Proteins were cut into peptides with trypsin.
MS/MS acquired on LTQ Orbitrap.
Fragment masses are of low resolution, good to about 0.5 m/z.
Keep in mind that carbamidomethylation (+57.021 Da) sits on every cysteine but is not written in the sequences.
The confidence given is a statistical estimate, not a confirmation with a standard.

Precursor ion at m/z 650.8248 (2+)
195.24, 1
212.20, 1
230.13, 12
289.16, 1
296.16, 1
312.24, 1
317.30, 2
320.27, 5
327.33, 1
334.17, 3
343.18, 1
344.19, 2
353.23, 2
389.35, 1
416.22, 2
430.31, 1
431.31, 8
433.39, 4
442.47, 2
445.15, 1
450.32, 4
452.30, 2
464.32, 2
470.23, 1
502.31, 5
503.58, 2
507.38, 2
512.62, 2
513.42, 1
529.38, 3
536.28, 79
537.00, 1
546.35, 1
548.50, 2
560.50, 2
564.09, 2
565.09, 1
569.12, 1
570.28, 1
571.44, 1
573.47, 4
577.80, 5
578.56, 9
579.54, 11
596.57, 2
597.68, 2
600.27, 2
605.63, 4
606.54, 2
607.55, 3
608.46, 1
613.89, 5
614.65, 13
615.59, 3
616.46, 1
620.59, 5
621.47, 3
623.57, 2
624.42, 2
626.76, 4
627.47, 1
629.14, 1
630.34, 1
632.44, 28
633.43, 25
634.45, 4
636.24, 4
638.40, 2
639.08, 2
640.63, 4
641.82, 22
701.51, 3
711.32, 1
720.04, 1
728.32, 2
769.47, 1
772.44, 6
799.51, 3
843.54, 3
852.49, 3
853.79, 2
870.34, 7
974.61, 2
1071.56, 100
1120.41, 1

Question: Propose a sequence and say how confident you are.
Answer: {"TQPMAAQAASYR[Label:13C(6)]": "very strong, 99%"}

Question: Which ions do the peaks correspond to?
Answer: 1071.56 y10; 536.28 y10^2; 641.82 p-18^2; 230.13 b2; 431.31 y3; 870.34 b9; 772.44 y7; 502.31 y4; 573.47 y5; 843.54 y8; 701.51 y6; 799.51 b8; 529.38 b5; 852.49 b9-18; 728.32 b7; 344.19 y2

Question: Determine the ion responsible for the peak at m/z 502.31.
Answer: That's y4 at m/z 502.31, in other words the last 4 residues (ASYR), charge 1+.

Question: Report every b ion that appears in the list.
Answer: b2, b5, b7, b8 and b9.

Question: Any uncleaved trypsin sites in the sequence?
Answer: No.

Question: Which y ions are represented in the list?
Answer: y2, y3, y4, y5, y6, y7, y8 and y10.